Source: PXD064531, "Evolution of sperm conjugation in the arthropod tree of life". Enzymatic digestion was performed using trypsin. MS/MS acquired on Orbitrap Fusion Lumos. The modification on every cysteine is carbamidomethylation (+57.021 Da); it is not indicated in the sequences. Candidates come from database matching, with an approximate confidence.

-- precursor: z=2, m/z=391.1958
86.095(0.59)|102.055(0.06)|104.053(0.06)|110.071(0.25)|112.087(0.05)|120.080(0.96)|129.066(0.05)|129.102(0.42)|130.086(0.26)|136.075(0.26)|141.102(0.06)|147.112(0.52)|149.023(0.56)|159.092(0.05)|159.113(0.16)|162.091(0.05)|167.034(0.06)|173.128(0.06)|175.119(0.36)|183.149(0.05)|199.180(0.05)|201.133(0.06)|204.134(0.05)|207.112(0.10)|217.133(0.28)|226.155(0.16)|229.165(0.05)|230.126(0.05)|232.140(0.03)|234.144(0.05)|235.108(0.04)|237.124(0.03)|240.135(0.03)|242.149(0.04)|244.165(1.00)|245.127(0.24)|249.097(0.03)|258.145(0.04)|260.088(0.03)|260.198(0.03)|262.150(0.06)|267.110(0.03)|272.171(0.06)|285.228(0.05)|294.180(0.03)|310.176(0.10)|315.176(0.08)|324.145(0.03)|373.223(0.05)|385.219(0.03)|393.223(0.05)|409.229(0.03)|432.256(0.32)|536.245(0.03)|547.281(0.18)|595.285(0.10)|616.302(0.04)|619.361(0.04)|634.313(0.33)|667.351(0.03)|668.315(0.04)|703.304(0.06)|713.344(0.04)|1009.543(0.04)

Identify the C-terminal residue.
Arginine, symbol R.

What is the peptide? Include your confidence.
FSDGLSR (95%)

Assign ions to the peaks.
86.095 → immonium L/I
112.087 → immonium R-17
120.080 → immonium F
175.119 → y1
207.112 → a2
235.108 → b2
240.135 → internal GLS-18
245.127 → y2-17
258.145 → internal GLS
260.088 → internal SDG
262.150 → y2
432.256 → y4
547.281 → y5
616.302 → y6-18
634.313 → y6